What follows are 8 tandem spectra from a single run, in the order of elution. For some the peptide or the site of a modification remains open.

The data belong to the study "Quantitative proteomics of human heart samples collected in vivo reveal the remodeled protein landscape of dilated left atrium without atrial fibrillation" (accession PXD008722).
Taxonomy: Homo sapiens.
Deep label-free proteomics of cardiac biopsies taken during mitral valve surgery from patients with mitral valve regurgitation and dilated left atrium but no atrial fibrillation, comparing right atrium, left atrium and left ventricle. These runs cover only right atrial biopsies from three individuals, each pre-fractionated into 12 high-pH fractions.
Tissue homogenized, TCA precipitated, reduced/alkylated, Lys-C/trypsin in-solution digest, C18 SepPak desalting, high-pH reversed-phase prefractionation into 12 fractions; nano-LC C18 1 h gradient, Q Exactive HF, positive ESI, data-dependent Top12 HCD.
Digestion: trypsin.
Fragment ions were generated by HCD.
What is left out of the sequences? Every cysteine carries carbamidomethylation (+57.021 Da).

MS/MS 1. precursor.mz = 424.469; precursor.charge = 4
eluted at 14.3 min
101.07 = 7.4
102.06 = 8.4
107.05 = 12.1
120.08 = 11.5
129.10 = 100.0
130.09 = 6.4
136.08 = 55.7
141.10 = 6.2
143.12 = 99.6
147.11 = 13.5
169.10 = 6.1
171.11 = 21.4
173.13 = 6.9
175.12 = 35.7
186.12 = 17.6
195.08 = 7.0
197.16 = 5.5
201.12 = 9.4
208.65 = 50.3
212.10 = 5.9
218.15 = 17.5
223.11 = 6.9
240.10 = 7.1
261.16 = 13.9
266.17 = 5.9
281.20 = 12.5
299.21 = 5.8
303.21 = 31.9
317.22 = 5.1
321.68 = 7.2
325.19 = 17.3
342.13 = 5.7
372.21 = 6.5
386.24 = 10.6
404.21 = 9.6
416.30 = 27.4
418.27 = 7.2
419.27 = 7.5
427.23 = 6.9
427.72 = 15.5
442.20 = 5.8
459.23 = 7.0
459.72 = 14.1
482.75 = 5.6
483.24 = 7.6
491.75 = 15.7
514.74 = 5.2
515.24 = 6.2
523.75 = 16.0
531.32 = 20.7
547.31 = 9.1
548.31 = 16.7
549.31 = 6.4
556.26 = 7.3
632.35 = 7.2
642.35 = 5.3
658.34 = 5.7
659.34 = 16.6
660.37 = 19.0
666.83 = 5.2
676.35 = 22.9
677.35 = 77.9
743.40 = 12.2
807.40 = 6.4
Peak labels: 101.07 = immonium Q, 102.06 = immonium E, 136.08 = immonium Y, 141.10 = b3-H2O++, 169.10 = b2-NH3, 175.12 = y1, 186.12 = b2, 208.65 = y3++, 266.17 = y4++, 281.20 = b3-H2O, 299.21 = b3, 303.21 = y2, 321.68 = y5-H2O++, 372.21 = y6-CH4SO++, 386.24 = b4, 404.21 = y6++, 416.30 = y3, 459.23 = y7-H2O++, 459.72 = y7-NH3++, 523.75 = y8-NH3++, 531.32 = y4, 549.31 = b5, 642.35 = y5-H2O, 660.37 = y5, 743.40 = y6-CH4SO, 807.40 = y6
Ranking:
  GKLSYT(-h2o)QQM(ox)EDLKR, 0.70

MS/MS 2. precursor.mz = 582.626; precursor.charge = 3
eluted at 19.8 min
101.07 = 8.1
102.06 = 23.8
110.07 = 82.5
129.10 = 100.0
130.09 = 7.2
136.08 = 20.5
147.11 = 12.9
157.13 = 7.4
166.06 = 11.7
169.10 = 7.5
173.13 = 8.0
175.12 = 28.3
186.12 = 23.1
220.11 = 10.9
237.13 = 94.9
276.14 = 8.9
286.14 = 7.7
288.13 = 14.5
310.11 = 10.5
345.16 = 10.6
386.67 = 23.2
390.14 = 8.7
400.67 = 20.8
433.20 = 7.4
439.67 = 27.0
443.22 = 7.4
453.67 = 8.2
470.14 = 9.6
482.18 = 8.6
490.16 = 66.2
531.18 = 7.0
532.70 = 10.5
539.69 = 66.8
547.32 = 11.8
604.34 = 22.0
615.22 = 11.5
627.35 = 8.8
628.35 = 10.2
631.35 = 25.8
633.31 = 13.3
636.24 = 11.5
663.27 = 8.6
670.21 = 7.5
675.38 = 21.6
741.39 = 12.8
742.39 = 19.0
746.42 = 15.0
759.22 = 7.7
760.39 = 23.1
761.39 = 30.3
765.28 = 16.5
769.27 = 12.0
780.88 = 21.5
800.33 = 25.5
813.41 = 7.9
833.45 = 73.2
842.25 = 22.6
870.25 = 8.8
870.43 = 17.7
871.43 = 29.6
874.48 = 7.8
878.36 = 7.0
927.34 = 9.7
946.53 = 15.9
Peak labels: 110.07 = immonium H, 129.10 = y1-H2O, 130.09 = y1-NH3, 147.11 = y1, 169.10 = b2-NH3, 186.12 = b2, 345.16 = int. GPW(kyn), 400.67 = b7++, 547.32 = y4, 604.34 = y5, 663.27 = b6, 675.38 = y6, 746.42 = y7, 780.88 = y14++, 800.33 = b7, 833.45 = y8, 946.53 = y9
Ranking:
  GKCTTDHISAAGPW(kyn)LK, 0.85

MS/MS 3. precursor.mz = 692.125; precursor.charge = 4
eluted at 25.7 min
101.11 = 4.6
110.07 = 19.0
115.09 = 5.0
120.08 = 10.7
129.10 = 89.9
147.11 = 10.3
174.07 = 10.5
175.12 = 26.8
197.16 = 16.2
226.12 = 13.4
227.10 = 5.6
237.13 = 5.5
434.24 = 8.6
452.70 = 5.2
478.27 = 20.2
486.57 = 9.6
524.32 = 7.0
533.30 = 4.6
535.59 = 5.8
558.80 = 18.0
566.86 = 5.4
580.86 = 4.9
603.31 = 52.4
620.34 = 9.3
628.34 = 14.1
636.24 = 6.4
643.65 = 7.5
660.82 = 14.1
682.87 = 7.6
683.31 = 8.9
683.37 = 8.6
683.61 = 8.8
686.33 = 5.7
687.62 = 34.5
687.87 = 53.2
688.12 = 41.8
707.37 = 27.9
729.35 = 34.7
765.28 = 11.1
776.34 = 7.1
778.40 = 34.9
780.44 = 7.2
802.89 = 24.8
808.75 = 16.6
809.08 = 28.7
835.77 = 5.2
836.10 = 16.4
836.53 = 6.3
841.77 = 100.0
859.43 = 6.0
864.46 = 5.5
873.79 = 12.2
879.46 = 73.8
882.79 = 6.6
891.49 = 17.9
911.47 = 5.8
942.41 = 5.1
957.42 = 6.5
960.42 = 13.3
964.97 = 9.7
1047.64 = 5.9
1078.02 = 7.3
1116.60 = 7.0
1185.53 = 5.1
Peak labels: 101.11 = a1, 110.07 = immonium H, 120.08 = immonium F, 175.12 = y1, 227.10 = int. PE, 237.13 = int. VH, 486.57 = y12+++, 524.32 = b9++, 535.59 = y13+++, 580.86 = b10++, 603.31 = y10++, 643.65 = y16+++, 660.82 = y11++, 687.62 = precursor-NH3++++, 687.87 = precursor-NH3++++ M+1, 688.12 = precursor-NH3++++ M+2, 729.35 = y12++, 780.44 = b13++, 802.89 = y13++, 808.75 = y20+++, 809.08 = y20+++ M+1, 836.53 = b7, 841.77 = y21+++, 859.43 = y14++, 879.46 = y22+++, 964.97 = y16++, 1047.64 = b9, 1078.02 = y18++
Ranking:
  KIVIRPEPNLFHDGREHSVHVER as its M+1 isotope, 0.99

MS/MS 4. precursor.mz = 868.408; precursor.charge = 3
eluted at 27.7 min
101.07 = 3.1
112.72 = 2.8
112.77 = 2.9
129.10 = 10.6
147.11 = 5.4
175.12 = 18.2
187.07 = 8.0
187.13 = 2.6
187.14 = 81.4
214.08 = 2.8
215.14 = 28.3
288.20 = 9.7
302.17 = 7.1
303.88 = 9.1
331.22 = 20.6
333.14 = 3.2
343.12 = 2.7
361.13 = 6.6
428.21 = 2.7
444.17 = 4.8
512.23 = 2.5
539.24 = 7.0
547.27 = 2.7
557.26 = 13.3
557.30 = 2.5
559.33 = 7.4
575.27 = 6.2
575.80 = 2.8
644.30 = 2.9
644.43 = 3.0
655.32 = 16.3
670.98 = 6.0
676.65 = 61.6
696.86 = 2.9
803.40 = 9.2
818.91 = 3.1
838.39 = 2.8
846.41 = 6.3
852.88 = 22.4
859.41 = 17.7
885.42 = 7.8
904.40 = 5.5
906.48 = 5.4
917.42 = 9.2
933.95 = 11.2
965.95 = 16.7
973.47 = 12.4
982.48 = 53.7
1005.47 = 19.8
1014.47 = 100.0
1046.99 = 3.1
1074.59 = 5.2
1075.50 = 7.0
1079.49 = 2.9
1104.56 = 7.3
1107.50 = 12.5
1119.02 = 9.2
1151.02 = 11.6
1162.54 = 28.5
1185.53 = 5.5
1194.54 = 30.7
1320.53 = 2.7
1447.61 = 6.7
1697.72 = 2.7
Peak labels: 175.12 = y1, 187.07 = int. GE, 187.14 = a2, 215.14 = b2, 302.17 = b3, 331.22 = y2, 361.13 = int. SSGE, 428.21 = b5-H2O, 547.27 = a6, 557.26 = b6-H2O, 559.33 = y4, 575.27 = b6, 803.40 = y6, 838.39 = y14++, 885.42 = y16-CH4SO++, 917.42 = y16++, 933.95 = y17-CH4SO++, 965.95 = y17++, 982.48 = y18-CH4SO++, 1005.47 = y18-H2O++, 1014.47 = y18++, 1075.50 = y20-CH4SO++, 1107.50 = y20++, 1119.02 = y21-CH4SO++, 1151.02 = y21++, 1162.54 = y22-CH4SO++, 1185.53 = y22-H2O++, 1194.54 = y22++
Ranking:
  TLSSGEPPGTLTSAM(ox)THDEDLDRR as its M+1 isotope, 0.85

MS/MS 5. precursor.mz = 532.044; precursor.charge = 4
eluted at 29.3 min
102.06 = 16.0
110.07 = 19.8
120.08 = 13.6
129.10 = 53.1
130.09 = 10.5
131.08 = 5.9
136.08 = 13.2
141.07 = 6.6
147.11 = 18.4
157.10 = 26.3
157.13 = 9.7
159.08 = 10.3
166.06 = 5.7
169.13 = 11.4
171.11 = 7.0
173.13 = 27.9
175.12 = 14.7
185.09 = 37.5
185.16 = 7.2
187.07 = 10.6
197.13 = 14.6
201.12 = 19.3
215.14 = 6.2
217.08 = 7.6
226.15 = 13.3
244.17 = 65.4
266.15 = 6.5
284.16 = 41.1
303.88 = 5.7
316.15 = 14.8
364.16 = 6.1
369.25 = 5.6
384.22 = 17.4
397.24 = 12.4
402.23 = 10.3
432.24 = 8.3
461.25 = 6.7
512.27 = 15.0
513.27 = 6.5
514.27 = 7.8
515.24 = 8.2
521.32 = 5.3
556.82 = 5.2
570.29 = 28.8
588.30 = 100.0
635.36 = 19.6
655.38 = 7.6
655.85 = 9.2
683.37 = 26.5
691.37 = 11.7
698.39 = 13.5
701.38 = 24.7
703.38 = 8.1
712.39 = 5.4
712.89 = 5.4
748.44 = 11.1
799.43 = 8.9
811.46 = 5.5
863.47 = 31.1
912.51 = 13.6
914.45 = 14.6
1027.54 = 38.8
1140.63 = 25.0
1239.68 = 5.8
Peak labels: 102.06 = immonium E, 129.10 = y1-H2O, 130.09 = y1-NH3, 131.08 = int. TG-CO, 141.07 = int. TG-H2O, 147.11 = y1, 157.10 = a2, 159.08 = int. TG, 169.13 = int. PV-CO, 171.11 = int. GI, 185.09 = b2, 187.07 = int. GE, 197.13 = int. PV, 217.08 = int. DT, 226.15 = y2-H2O, 244.17 = y2, 266.15 = b3-H2O, 284.16 = b3, 369.25 = a4, 384.22 = y4-H2O, 397.24 = b4, 402.23 = y4, 512.27 = b5, 513.27 = y5-H2O, 570.29 = y6-H2O, 588.30 = y6, 655.85 = b13++, 683.37 = y7-H2O, 701.38 = y7, 712.39 = b14++, 712.89 = b14++ M+1
Ranking:
  SPVLDTKPKETGGILGEGTPK as its M+1 isotope, 0.99

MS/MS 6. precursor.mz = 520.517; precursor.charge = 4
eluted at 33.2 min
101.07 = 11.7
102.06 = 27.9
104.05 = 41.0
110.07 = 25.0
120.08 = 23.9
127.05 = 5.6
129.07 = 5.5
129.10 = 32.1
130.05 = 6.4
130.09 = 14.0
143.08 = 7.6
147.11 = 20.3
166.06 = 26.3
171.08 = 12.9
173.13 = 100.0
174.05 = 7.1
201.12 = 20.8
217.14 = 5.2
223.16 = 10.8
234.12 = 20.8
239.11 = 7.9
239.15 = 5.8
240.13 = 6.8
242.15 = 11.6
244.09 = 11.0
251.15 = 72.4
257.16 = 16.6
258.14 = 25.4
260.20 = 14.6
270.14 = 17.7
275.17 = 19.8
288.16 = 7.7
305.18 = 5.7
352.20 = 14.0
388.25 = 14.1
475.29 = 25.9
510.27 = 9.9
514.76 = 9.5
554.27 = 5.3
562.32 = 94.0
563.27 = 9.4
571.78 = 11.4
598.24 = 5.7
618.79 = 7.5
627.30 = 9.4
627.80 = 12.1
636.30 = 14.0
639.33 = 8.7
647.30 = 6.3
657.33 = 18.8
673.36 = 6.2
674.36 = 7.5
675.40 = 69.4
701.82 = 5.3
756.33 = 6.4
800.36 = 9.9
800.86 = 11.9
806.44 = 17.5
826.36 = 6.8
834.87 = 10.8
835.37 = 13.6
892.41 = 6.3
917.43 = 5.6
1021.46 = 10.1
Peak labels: 101.07 = immonium Q, 102.06 = immonium E, 104.05 = immonium M, 110.07 = immonium H, 120.08 = immonium F, 129.10 = y1-H2O, 130.09 = y1-NH3, 147.11 = y1, 173.13 = int. LS-CO, 201.12 = int. LS, 223.16 = a2, 239.11 = int. HT, 242.15 = int. LQ, 244.09 = int. DQ, 251.15 = b2, 257.16 = y2-H2O, 258.14 = y2-NH3, 270.14 = int. LSS-H2O, 275.17 = y2, 288.16 = int. LSS, 352.20 = b3, 388.25 = y3, 475.29 = y4, 510.27 = b5, 514.76 = b9++, 562.32 = y5, 563.27 = b10-NH3++, 571.78 = b10++, 627.30 = b11-H2O++, 627.80 = b11-H2O++ M+1, 636.30 = b11++, 639.33 = b6-H2O, 657.33 = b6, 675.40 = y6, 701.82 = b12++, 806.44 = y7
Ranking:
  IHTTGFKDQNEMLSSLQK as its M+2 isotope, 0.99

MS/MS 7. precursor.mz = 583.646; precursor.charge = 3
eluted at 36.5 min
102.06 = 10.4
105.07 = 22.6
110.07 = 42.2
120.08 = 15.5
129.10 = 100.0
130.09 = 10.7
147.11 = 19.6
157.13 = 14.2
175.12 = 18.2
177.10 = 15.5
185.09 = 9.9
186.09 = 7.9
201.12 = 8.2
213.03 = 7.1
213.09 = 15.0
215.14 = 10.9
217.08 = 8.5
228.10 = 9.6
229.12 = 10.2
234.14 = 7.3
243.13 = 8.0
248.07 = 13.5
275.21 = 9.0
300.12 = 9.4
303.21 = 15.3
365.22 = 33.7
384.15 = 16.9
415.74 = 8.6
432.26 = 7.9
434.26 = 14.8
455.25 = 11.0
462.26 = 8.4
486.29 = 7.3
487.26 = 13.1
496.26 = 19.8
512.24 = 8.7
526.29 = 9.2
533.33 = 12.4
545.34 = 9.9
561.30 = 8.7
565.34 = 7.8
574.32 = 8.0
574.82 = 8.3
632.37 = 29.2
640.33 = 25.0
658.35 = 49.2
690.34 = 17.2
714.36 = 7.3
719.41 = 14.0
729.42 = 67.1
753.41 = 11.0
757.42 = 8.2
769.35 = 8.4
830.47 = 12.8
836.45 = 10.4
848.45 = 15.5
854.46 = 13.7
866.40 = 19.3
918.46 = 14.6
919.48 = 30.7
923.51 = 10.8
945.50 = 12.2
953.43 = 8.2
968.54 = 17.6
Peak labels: 102.06 = immonium E, 120.08 = immonium F, 175.12 = y1, 177.10 = a2, 303.21 = y2, 365.22 = y6++, 415.74 = y7++, 432.26 = y3, 545.34 = y4, 561.30 = b5, 632.37 = y5, 690.34 = b6, 729.42 = y6, 830.47 = y7, 918.46 = b8, 945.50 = y8
Ranking:
  GFKDLELDTPSIEKR as its M+1 isotope, 0.99

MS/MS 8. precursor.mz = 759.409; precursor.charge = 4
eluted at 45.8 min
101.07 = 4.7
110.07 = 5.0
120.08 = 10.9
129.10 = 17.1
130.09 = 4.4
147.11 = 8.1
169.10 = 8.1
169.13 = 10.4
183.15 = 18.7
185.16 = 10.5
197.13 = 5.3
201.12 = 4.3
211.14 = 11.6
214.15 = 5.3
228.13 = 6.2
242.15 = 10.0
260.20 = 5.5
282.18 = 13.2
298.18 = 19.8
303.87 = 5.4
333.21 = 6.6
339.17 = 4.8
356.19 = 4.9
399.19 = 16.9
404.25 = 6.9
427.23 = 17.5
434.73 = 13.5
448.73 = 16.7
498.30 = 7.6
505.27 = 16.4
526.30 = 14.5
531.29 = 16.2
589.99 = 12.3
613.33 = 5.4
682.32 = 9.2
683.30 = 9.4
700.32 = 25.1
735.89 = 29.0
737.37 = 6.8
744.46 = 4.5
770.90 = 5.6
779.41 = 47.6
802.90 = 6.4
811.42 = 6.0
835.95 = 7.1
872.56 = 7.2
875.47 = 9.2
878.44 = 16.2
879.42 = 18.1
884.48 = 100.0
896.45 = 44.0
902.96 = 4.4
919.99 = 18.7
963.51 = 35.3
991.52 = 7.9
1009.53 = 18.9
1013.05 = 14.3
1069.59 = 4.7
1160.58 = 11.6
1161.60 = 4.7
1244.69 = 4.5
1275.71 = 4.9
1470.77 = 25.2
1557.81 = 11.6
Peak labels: 101.07 = a1, 129.10 = y1-H2O, 130.09 = y1-NH3, 147.11 = y1, 169.10 = int. AP, 169.13 = int. PV-CO, 183.15 = int. PI-CO, 197.13 = int. PV, 201.12 = int. IS, 211.14 = int. PI, 214.15 = a2, 228.13 = int. LN, 242.15 = b2, 260.20 = y2, 282.18 = int. API, 298.18 = int. PIS, 339.17 = b3-NH3, 356.19 = b3, 589.99 = y15+++, 682.32 = b7-H2O, 683.30 = b7-NH3, 700.32 = b7, 735.89 = y12++, 744.46 = y6, 770.90 = y13-NH3++, 779.41 = y13++, 835.95 = y14++, 872.56 = y7, 875.47 = y15-H2O++, 878.44 = b9-H2O, 879.42 = b9-NH3, 884.48 = y15++, 896.45 = b9, 919.99 = y16++, 963.51 = y17++, 991.52 = b10-H2O, 1009.53 = b10, 1013.05 = y18++, 1069.59 = y19++, 1244.69 = y10, 1470.77 = y12, 1557.81 = y13
Ranking:
  QLNETGGPVLVSAPISPEEQDKLENKLK as its M+1 isotope, 0.99